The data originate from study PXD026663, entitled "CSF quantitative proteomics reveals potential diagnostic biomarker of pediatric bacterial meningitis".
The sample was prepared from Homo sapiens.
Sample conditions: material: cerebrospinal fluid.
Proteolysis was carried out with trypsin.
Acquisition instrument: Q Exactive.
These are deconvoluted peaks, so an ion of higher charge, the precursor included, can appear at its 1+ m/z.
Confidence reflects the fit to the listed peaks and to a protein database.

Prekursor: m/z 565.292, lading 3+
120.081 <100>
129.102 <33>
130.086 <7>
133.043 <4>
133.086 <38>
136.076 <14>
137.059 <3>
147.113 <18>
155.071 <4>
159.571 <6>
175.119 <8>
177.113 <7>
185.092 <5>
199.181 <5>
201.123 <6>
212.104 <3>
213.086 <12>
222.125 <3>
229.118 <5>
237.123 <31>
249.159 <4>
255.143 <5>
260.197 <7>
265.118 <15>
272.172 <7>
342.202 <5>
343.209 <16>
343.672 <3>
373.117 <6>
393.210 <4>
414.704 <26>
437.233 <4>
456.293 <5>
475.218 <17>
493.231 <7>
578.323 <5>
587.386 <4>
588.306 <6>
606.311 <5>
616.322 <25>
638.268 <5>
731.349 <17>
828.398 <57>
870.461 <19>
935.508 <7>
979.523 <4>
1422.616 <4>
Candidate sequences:
  TYIDLIFPDC(cam)LAPR (0.99)
Mods: carbamidomethylation on C10
Chemical formula: C78H120N18O22S
Matched intensity: 68%
Backbone bonds with an ion: 10 of 13
Organism: Homo sapiens
Precursor neutral mass: 1692.854 Da
Peak labels:
120.081 <100> <immonium F>
129.102 <33> <?>
130.086 <7> <?>
133.043 <4> <immonium C(cam)>
133.086 <38> <?>
136.076 <14> <immonium Y>
137.059 <3> <?>
147.113 <18> <?>
155.071 <4> <?>
159.571 <6> <?>
175.119 <8> <y_1>
177.113 <7> <?>
185.092 <5> <internal PD-CO>
199.181 <5> <?>
201.123 <6> <internal ID-CO>
212.104 <3> <?>
213.086 <12> <internal PD>
222.125 <3> <?>
229.118 <5> <internal ID>
237.123 <31> <a_2>
249.159 <4> <?>
255.143 <5> <y_2-NH3>
260.197 <7> <?>
265.118 <15> <b_2>
272.172 <7> <y_2>
342.202 <5> <internal IDL>
343.209 <16> <y_3>
343.672 <3> <?>
373.117 <6> <internal PDC(cam)>
393.210 <4> <?>
414.704 <26> <y_7^2>
437.233 <4> <?>
456.293 <5> <y_4>
475.218 <17> <b_4-H2O>
493.231 <7> <b_4>
578.323 <5> <?>
587.386 <4> <?>
588.306 <6> <b_5-H2O>
606.311 <5> <b_5>
616.322 <25> <y_5>
638.268 <5> <?>
731.349 <17> <y_6>
828.398 <57> <y_7>
870.461 <19> <?>
935.508 <7> <?>
979.523 <4> <?>
1422.616 <4> <?>